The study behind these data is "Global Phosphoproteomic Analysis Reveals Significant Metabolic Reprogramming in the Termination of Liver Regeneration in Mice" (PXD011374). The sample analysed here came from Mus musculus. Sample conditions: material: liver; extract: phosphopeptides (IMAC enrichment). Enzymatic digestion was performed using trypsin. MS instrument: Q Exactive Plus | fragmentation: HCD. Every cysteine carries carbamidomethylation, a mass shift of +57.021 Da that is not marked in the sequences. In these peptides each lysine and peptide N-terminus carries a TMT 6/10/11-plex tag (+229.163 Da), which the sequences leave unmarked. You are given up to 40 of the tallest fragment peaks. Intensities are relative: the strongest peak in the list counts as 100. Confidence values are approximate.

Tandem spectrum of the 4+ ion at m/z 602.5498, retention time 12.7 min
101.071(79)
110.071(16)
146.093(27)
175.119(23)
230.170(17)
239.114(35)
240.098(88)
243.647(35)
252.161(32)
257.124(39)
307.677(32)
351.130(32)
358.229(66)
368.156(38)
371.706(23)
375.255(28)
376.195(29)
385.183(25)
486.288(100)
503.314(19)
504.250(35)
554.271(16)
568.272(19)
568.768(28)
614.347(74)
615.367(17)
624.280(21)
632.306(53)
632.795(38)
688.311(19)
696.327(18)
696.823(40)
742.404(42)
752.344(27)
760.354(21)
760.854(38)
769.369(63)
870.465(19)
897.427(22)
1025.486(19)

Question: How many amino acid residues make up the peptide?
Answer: It has 17 residues.

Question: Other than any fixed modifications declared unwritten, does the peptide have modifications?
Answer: No, none to report.

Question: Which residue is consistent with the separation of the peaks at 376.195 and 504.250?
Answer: The interval measures 128.055 and matches glutamine (Q), residue mass 128.059.

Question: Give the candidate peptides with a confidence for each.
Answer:
1) QQQQQQQQQQQHQQSNR - very strong

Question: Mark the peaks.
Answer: b2 = 486.288, immonium Q = 101.071, b3 = 614.347, b1 = 358.229, y6 = 769.369, y5 = 632.306, b4 = 742.404, y11-NH3++ = 696.823, y6+++ = 257.124, y10-NH3++ = 632.795, y12-NH3++ = 760.854, y4 = 504.250, y3 = 376.195, y9-NH3++ = 568.768, y6-NH3 = 752.344, y6++ = 385.183, y1 = 175.119, y7 = 897.427, y12-H2O++ = 760.354, y8 = 1025.486, b5 = 870.465, y9-H2O++ = 568.272, y11-H2O++ = 696.327, whole tag = 230.170, immonium H = 110.071